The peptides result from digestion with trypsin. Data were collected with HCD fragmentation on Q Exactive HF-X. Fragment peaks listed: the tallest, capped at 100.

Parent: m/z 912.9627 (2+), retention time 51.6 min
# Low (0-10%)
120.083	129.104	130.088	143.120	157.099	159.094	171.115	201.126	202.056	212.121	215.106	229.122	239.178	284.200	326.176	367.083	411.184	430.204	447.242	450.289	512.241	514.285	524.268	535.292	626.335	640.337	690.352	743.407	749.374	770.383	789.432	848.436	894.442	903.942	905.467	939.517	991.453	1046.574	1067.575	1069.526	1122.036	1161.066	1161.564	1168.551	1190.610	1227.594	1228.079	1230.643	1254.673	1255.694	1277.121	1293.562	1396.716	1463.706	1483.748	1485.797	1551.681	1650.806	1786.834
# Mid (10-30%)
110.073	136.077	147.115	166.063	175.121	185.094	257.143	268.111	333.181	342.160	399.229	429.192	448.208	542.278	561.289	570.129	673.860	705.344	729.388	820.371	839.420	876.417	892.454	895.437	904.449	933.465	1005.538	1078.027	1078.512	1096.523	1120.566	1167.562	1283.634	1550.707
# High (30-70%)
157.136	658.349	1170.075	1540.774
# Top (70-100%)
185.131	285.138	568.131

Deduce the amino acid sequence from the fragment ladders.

Converting the precursor at m/z 912.9627 (2+) to neutral mass gives 1823.911 Da.

Reading from the C-terminal end, the y series starts at water plus a proton (19.018):
y1 147.115: +128.097 = K
y? 333.181: +186.066 = a gap (could be W, or A + D, or E + G, in either order)
y? 448.208: +115.027 = D
y? 561.289: +113.081 = L/I
y? 658.349: +97.060 = P
y? 729.388: +71.039 = A
y? 892.454: +163.066 = Y
y? 1005.538: +113.084 = L/I
y? 1120.566: +115.028 = D
y? 1283.634: +163.068 = Y
y? 1396.716: +113.082 = L/I
y? 1483.748: +87.032 = S
y? 1540.774: +57.026 = G
The last y ion falls 284.14 short of MH+, which corresponds to a gap (could be F + H, or Q + R, in either order)

b-ion series, N-terminus onward, starting at 1.007 (a proton):
b2 285.138: +284.131 = a gap (could be F + H, in either order)
b3 342.160: +57.022 = G
b4 429.192: +87.032 = S
b5 542.278: +113.086 = L/I
b6 705.344: +163.066 = Y
b7 820.371: +115.027 = D
b8 933.465: +113.094 = L/I
b9 1096.523: +163.058 = Y
b10 1167.562: +71.039 = A

What the steps support is <gap 284.131>GSLYDLYAPLD<gap 186.066>K; they leave the rest open. I and L are not distinguished.

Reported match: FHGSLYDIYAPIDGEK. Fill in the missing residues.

284.131 Da is FH, whose residues add up to 284.127.
186.066 Da is GE, whose residues add up to 186.064.
Its calculated mass is 1823.873 Da, and the precursor gives 1823.911.

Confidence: 0.90
Identified fragments:
110.073 → immonium H
120.083 → immonium F
129.104 → y1-H2O
130.088 → y1-NH3
136.077 → immonium Y
147.115 → y1
201.126 → internal SL
229.122 → internal DI
257.143 → a2
285.138 → b2
326.176 → internal PID
333.181 → y3
342.160 → b3
411.184 → b4-H2O
429.192 → b4
448.208 → y4
512.241 → internal PIDGE
514.285 → a5
524.268 → b5-H2O
542.278 → b5
561.289 → y5
640.337 → y6-H2O
658.349 → y6
690.352 → y12-NH3²⁺
705.344 → b6
729.388 → y7
820.371 → b7
839.420 → y15²⁺
892.454 → y8
903.942 → precursor-H2O²⁺
904.449 → precursor-NH3²⁺
905.467 → a8
933.465 → b8
1005.538 → y9
1078.512 → b9-H2O
1096.523 → b9
1120.566 → y10
1167.562 → b10
1283.634 → y11
1396.716 → y12
1483.748 → y13
1540.774 → y14
Further peaks fit a co-eluting peptide: DSYDNYQFNDIFKR, charge 2, m/z 912.93; its peaks: y1 175.121, y3 450.289, y7 939.517, y8 1067.575, y9 1230.643